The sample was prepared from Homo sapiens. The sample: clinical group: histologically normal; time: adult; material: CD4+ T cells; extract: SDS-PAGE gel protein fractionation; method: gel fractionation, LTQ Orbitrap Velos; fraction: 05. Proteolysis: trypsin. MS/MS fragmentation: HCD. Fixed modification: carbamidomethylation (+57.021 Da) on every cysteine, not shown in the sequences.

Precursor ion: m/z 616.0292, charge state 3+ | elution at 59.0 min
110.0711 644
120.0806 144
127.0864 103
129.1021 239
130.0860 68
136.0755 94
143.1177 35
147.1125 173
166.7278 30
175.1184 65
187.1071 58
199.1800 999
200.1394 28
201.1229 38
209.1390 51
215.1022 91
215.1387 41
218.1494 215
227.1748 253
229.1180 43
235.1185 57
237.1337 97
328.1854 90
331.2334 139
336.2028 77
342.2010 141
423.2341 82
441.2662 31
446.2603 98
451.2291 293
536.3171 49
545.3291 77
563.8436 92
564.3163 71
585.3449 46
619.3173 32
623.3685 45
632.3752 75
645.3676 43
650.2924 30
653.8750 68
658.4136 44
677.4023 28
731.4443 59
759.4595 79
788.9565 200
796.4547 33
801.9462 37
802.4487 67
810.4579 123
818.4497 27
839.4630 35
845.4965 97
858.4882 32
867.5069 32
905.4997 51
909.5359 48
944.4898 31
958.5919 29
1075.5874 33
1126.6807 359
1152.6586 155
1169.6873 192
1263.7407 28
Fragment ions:
- 147.1125: y1 +K
- 218.1494: y2 +A
- 331.2334: y3 +I
- 446.2603: y4 +D
- 545.3291: y5 +V
- 658.4136: y6 +L
- 759.4595: y7 +T
- 958.5919: y9 +AK
- 1126.6807: y11 +PA
- 563.8436: y11++
- 1263.7407: y12 +H
- 632.3752: y12++
- 731.4443: y14++ +VV
- 788.9565: y15++ +D
- 845.4965: y16++ +L
- 130.0860: y1-NH3
- 200.1394: y2-H2O
- 201.1229: y2-NH3
- 623.3685: y12-H2O++
- 129.1021: a1
- 187.1071: internal DV-CO
- 209.1390: internal VH-CO
- 215.1022: internal DV
- 215.1387: internal TL
- 229.1180: internal LD
- 235.1185: internal HP
- 237.1337: internal VH
- 328.1854: internal LDV
- 336.2028: internal VVH
- 451.2291: internal DVVH
- 110.0711: H immonium
First choice: (carb)-LLDVVHPAAKTLVDIAK
How sure: 98%
Modifications: carbamylation on the N-terminus
Molecular formula: C84H144N22O24
Monoisotopic mass: 1845.0724 Da
Error: -3.6 ppm
Share of listed intensity explained: 53%
Bonds covered: 13 of 16
From protein: T-complex protein 1 subunit eta (CCT7, Q99832)
Measured neutral mass: 1845.066 Da
Order taken from the database: P7-A8, A9-K10